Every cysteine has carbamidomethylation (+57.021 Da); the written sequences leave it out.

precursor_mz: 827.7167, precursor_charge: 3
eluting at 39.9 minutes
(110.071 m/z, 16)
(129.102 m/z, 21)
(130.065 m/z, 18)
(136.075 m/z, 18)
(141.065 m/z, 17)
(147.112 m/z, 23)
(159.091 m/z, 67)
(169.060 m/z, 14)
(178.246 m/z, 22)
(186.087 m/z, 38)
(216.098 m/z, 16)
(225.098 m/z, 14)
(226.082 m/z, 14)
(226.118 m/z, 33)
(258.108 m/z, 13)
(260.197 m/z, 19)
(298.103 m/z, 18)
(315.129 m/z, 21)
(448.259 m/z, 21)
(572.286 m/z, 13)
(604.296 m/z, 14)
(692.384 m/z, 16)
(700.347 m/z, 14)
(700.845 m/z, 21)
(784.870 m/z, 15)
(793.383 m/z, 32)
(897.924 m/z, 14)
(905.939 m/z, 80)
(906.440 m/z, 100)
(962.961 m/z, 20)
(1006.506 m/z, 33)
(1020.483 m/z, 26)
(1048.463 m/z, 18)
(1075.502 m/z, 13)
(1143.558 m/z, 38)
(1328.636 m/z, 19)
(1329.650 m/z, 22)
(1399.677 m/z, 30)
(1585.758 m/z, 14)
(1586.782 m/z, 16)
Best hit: ANEQNNPQWANAHNAELMGMLK, high, 99%
Mods: none
Calculated mass: 2480.1325 Da
Mass error: -1.7 ppm
Bonds covered: 13 of 21
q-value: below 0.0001
Observed mass: 2480.128 Da
Residues whose order the peaks leave open: A1-N2, Q4-N5, P7-Q8, N11-A12, N14-E16, L17-M18, G19-M20
Fragment ions: 147.112 = y1, 260.197 = y2, 448.259 = y4, 692.384 = y6, 1006.506 = y9, 1143.558 = y10, 572.286 = y10^2, 1328.636 = y12, 1399.677 = y13, 700.347 = y13^2, 1585.758 = y14, 793.383 = y14^2, 905.939 = y16^2, 962.961 = y17^2, 186.087 = b2, 315.129 = b3, 129.102 = y1-H2O, 784.870 = y14-NH3^2, 1075.502 = y19-NH3^2, 169.060 = b2-NH3, 298.103 = b3-NH3, 226.118 = int PQ, 258.108 = int EQ, 110.071 = imm. H, 159.091 = imm. W, 700.845 = y13^2 13C, 906.440 = y16^2 13C, 1329.650 = y12 13C

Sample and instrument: This sample is of Prevotella intermedia ATCC 25611 = DSM 20706 origin. Conditions of this sample: strain: ATCC 25611. The proteins underwent trypsin digestion. These spectra were measured on Orbitrap Fusion Lumos.